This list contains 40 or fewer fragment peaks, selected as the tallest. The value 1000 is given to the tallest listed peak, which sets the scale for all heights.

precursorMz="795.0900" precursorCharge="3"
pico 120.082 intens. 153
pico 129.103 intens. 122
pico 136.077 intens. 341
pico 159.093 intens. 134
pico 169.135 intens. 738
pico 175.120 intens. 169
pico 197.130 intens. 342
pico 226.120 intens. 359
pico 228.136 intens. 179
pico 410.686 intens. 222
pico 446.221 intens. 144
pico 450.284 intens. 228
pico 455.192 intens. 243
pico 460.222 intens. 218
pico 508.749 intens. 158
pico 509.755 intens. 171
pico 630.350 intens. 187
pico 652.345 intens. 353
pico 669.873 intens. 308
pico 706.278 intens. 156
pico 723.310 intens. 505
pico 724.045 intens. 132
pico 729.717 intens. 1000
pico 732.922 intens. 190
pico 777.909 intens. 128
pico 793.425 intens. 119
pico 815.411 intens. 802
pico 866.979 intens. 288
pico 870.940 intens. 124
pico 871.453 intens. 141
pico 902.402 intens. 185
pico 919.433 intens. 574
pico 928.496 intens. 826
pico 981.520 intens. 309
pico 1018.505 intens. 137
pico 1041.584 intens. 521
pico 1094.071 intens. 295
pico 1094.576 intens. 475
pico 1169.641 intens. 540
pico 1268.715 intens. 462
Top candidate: PVPQNDGPNPVVQIIYSDKFR (99%)
Precursor mass error: +6.3 ppm | Intensity explained: 76% | Backbone bonds with an ion: 12 of 20 | Taxon: Homo sapiens | Neutral mass: 2382.248 Da
Assignments:
pico 120.082 intens. 153 F immonium
pico 129.103 intens. 122 ?
pico 136.077 intens. 341 Y immonium
pico 159.093 intens. 134 ?
pico 169.135 intens. 738 a(2)+
pico 175.120 intens. 169 y(1)+
pico 197.130 intens. 342 b(2)+
pico 226.120 intens. 359 internal PQ
pico 228.136 intens. 179 internal VQ
pico 410.686 intens. 222 ?
pico 446.221 intens. 144 ?
pico 450.284 intens. 228 y(3)+
pico 455.192 intens. 243 internal PQND
pico 460.222 intens. 218 ?
pico 508.749 intens. 158 ?
pico 509.755 intens. 171 ?
pico 630.350 intens. 187 ?
pico 652.345 intens. 353 y(5)+
pico 669.873 intens. 308 ?
pico 706.278 intens. 156 ?
pico 723.310 intens. 505 ?
pico 724.045 intens. 132 ?
pico 729.717 intens. 1000 y(19)+++
pico 732.922 intens. 190 y(12)++
pico 777.909 intens. 128 ?
pico 793.425 intens. 119 ?
pico 815.411 intens. 802 y(6)+
pico 866.979 intens. 288 y(15)++
pico 870.940 intens. 124 ?
pico 871.453 intens. 141 ?
pico 902.402 intens. 185 b(9)-NH3+
pico 919.433 intens. 574 b(9)+
pico 928.496 intens. 826 y(7)+
pico 981.520 intens. 309 y(17)++
pico 1018.505 intens. 137 ?
pico 1041.584 intens. 521 y(8)+
pico 1094.071 intens. 295 y(19)++
pico 1094.576 intens. 475 y(19)++ iso1
pico 1169.641 intens. 540 y(9)+
pico 1268.715 intens. 462 y(10)+

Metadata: Sampled organism(s): Homo sapiens. Fragmentation was done with HCD.